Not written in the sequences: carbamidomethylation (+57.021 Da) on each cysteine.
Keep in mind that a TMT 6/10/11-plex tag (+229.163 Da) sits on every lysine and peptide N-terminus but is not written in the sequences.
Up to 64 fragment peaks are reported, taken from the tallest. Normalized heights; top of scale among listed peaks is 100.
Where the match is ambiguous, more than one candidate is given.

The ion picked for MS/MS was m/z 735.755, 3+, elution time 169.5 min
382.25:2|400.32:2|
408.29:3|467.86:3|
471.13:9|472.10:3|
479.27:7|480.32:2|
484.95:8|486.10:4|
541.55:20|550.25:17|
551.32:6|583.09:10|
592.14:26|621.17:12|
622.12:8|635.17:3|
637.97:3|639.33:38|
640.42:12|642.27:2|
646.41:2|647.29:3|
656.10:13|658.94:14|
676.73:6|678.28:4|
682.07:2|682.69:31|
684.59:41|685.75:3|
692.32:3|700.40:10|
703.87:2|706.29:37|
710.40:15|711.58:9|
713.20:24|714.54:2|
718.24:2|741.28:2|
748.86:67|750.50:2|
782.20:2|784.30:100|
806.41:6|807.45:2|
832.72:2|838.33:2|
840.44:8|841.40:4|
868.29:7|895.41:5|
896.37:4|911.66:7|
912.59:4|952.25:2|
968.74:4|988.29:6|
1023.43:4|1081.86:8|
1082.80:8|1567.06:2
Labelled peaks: y6 at 471.13, y8 at 639.33, y9 at 710.40, y11 at 838.33, y12 at 895.41, y13 at 1023.43, b2 at 400.32, b5 at 741.28, b6 at 840.44, b7 at 911.66, b8 at 968.74, b8^2+ at 484.95, b9 at 1081.86, b9^2+ at 541.55, b10^2+ at 592.14, b11^2+ at 656.10, b12^2+ at 684.59, b13^2+ at 713.20, b14^2+ at 748.86, b15 at 1567.06, b15^2+ at 784.30, b19^2+ at 952.25, y8-18 at 621.17, y9-18 at 692.32, b2-18 at 382.25, b13-18^2+ at 703.87, y6 isotope at 472.10, y8 isotope at 640.42, y9 isotope at 711.58, b6 isotope at 841.40, b7 isotope at 912.59
Best hit: VALDIVAGLTQGGAAPAPAAAAA
Reliability: 0.90
Alternatives: none close
Chemical formula: C95[13C]4H166N25[15N]O30; Monoisotopic mass: 2204.2368 Da; Explained intensity: 67%; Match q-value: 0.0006; Source protein: NAD(P) transhydrogenase, mitochondrial (PAPYR_8461, B0F474); Protein's organism: Paratrimastix pyriformis; Precursor neutral mass: 2204.243 Da

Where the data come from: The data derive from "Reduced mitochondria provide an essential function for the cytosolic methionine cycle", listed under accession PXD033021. Source organism: Paratrimastix pyriformis. Sample details: material: cells; tmt channels: differential centrifugation subcellular fractions (LOPIT). Protease: trypsin. Which instrument and fragmentation? Orbitrap Fusion and CID. Fragment tolerance: 0.5 m/z.